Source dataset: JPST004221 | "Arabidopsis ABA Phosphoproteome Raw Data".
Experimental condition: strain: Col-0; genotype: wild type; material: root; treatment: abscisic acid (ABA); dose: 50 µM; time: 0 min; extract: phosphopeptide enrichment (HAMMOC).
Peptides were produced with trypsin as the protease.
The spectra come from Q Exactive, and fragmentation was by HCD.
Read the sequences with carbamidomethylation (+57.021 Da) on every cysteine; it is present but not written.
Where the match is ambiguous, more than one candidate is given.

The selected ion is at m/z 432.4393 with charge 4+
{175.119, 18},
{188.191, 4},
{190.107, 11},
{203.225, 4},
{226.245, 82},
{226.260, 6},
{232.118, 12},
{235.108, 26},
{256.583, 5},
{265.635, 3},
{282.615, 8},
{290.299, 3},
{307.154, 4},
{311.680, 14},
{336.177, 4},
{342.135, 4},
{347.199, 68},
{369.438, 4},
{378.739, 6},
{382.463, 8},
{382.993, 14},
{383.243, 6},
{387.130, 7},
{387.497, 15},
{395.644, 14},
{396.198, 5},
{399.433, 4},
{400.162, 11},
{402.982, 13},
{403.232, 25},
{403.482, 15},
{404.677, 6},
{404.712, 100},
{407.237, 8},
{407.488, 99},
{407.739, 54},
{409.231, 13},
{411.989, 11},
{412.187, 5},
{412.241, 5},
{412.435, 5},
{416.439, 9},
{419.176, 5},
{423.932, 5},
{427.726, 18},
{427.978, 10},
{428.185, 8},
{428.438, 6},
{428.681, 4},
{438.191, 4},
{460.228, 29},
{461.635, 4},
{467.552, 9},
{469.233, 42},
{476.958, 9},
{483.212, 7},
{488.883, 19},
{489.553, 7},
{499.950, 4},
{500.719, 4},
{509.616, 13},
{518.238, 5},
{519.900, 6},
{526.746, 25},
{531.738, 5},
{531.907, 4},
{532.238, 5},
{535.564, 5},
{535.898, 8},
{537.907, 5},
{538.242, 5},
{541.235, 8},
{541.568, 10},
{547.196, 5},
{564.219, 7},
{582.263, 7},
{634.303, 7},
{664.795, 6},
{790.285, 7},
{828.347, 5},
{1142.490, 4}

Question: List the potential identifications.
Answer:
1. DFHM(ox)QDEDAGRPHR (99%)

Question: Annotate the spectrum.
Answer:
- y1, 175.119
- a2, 235.108
- y5^2+, 311.680
- y6^2+, 347.199
- b6-NH3^2+, 387.130
- b6^2+, 395.644
- y7-NH3^2+, 396.198
- b3, 400.162
- y7^2+, 404.712
- y3, 409.231
- precursor-CH4SO^4+, 416.439
- precursor-NH3^4+, 428.185
- precursor-NH3^4+ isotope, 428.438
- y8-H2O^2+, 460.228
- y8^2+, 469.233
- y12^3+, 488.883
- y9-NH3^2+, 518.238
- y9^2+, 526.746
- y13^3+, 537.907
- y13^3+ isotope, 538.242
- b4, 547.196
- y10-NH3^2+, 582.263
- b6, 790.285

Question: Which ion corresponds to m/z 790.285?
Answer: m/z 790.285 = b6; the first 6 residues (DFHMQD), charge 1+.

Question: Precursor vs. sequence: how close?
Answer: The m/z should be 432.4392 in theory, so the error is +0.2 ppm.

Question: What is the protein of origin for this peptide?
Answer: Neuronal acetylcholine receptor subunit alpha-5 (Q8LFX2), residues 55 to 68; number of other genes with the same peptide: 1.